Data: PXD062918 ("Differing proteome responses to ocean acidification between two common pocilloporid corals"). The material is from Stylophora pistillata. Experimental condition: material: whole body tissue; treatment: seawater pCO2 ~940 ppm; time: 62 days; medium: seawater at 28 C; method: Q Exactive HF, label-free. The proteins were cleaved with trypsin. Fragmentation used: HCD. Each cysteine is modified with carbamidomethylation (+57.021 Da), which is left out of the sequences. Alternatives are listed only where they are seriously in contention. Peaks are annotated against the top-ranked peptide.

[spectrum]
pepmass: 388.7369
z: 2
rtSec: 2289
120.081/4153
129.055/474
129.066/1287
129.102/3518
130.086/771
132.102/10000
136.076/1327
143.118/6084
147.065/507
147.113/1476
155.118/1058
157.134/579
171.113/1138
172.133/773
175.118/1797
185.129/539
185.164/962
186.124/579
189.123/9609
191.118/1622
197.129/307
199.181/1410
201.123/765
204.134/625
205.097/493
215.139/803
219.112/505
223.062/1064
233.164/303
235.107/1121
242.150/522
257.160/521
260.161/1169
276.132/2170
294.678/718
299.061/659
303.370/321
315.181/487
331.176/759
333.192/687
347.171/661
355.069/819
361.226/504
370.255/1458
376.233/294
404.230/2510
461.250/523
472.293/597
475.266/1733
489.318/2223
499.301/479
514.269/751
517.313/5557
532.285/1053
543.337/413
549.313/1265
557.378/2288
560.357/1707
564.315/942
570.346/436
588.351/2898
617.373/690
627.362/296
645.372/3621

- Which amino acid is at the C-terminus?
  L/I = leucine or isoleucine.

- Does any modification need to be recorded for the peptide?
  No modification to report.

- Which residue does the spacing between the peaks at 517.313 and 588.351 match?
  Peak-to-peak difference 71.038; matches alanine (A), residue mass 71.037.

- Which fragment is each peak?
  [(120.08, "immonium F"), (129.07, "int. AG"), (132.10, "y1"), (157.13, "int. AI-CO"), (171.11, "y2-H2O"), (185.13, "int. AI"), (186.12, "b2"), (189.12, "y2"), (191.12, "int. FA-CO"), (205.10, "int. GF"), (219.11, "int. FA"), (242.15, "y3-H2O"), (260.16, "y3"), (276.13, "int. GFA"), (294.68, "b6++"), (315.18, "b3-H2O"), (333.19, "b3"), (376.23, "a4"), (404.23, "b4"), (489.32, "a5"), (499.30, "b5-H2O"), (517.31, "b5"), (560.36, "a6"), (570.35, "b6-H2O"), (588.35, "b6"), (617.37, "a7"), (627.36, "b7-H2O"), (645.37, "b7")]

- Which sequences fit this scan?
  KGFAIAGL, 99%

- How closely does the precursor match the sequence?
  Calculation gives m/z 388.7369, hence an error of 0.0 ppm.

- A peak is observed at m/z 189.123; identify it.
  The ion y2 accounts for m/z 189.123: the last 2 residues (GL), charge 1+.